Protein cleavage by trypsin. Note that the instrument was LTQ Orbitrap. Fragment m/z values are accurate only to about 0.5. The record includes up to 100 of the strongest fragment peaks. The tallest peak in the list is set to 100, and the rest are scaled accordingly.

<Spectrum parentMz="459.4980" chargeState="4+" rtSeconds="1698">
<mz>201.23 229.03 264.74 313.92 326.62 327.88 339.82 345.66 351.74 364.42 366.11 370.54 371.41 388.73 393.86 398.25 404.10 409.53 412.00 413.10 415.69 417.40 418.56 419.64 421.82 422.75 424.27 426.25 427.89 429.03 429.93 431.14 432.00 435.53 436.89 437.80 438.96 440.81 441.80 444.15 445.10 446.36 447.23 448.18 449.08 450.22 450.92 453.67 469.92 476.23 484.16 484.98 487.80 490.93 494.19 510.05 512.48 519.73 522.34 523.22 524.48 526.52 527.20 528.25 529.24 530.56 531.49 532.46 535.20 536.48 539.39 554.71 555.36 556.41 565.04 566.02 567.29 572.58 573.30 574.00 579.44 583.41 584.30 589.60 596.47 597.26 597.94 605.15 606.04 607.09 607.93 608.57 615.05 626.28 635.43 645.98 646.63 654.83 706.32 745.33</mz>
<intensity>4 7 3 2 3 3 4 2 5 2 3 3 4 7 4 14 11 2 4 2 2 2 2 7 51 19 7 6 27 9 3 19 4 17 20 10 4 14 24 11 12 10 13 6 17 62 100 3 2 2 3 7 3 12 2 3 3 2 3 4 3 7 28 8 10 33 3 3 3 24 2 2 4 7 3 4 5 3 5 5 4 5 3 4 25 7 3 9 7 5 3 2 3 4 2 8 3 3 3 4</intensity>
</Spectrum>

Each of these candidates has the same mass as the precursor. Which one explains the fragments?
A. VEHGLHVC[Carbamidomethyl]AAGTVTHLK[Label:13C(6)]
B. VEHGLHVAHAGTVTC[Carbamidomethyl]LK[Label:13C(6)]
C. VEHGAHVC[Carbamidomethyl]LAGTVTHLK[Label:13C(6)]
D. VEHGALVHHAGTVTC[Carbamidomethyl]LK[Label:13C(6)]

Choice D (VEHGALVHHAGTVTC[Carbamidomethyl]LK[Label:13C(6)]).

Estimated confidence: 99%
Fragment assignments: 426.25 [y_3], 527.20 [y_4], 626.28 [y_5], 536.48 [y_15+++], 229.03 [b_2], 366.11 [b_3], 494.19 [b_5], 706.32 [b_7], 404.10 [b_12+++], 596.47 [b_12-H2O++], 645.98 [b_13-H2O++], 490.93 [b_9++ or y_14+++], 528.25 [y_4 isotope]